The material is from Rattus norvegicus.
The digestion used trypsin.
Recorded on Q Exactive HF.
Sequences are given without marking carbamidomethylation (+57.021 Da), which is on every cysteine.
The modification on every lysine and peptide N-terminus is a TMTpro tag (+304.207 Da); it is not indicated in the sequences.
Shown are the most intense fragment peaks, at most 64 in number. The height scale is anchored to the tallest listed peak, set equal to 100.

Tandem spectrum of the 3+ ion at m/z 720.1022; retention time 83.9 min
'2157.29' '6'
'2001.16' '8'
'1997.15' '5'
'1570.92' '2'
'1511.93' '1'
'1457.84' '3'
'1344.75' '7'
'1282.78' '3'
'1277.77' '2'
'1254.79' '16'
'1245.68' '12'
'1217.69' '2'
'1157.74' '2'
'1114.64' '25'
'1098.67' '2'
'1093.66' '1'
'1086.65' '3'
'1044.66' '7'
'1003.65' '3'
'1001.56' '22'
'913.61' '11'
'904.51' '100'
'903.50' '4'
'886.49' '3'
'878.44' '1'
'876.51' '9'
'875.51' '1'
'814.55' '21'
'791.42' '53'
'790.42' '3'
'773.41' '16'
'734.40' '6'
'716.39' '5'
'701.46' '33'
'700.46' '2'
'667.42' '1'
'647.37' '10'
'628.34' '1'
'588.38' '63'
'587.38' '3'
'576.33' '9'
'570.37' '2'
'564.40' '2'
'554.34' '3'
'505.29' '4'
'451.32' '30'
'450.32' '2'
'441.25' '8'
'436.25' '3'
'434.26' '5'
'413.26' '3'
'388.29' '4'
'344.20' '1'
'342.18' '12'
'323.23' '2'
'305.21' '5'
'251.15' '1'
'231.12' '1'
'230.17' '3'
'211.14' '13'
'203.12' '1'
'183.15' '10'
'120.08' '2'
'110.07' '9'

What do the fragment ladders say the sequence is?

The precursor appears at m/z 720.1022 with charge 3+; its neutral mass is 2157.285 Da.

With water plus a proton (19.018) as the starting point, the y ladder from the C-terminus reads:
y1 451.32: +432.30 = K(+304.21)
y2 588.38: +137.06 = H
y3 701.46: +113.08 = L/I
y4 814.55: +113.09 = L/I
y5 913.61: +99.06 = V
y6 1044.66: +131.05 = M
y7 1157.74: +113.08 = L/I
y8 1254.79: +97.05 = P
y ion 1511.93: +257.14 = a mass that would fit R + T
Mass difference, last y ion to MH+: 646.36 = residues not identified by this step

b ions read from the N-terminal end; the starting point is a proton (1.007):
b1 434.26: +433.25 = E with the terminal +304.21
b2 505.29: +71.03 = A
b3 576.33: +71.04 = A
b4 647.37: +71.04 = A
b5 734.40: +87.03 = S
b6 791.42: +57.02 = G
b7 904.51: +113.09 = L/I
b8 1001.56: +97.05 = P
b9 1114.64: +113.08 = L/I
b10 1245.68: +131.04 = M
b11 1344.75: +99.07 = V
b12 1457.84: +113.09 = L/I
b13 1570.92: +113.08 = L/I
Whole peptide (MH+, less water) minus the last b ion: 569.36 = a mass that would fit H + K(+304.21)

Calculated mass 2157.284 Da; matched peptide EAAASGLPLMVIIHK. The steps do not tell L from I, so the letters chosen there are not shown by the ladders.

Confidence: very strong
Interpreted peaks: imm H (110.07), internal-LP-CO (183.15), internal-MV-CO (203.12), internal-LP (211.14), internal-MV (231.12), internal-IH (251.15), cleaved tag (305.21), internal-PLM (342.18), internal-LMV (344.20), b1 (434.26), internal-PLMV (441.25), y1 (451.32), b2 (505.29), internal-PLMVI (554.34), y2-H2O (570.37), b3 (576.33), y2 (588.38), b4 (647.37), internal-PLMVII (667.42), y3 (701.46), b5-H2O (716.39), b5 (734.40), b6-H2O (773.41), b6 (791.42), y4 (814.55), a7 (876.51), b7-H2O (886.49), b7 (904.51), y5 (913.61), b8 (1001.56), y6 (1044.66), a9 (1086.65), b9 (1114.64), y7 (1157.74), a10 (1217.69), b10 (1245.68), y8 (1254.79), b11 (1344.75), b12 (1457.84), y11 (1511.93), b13 (1570.92)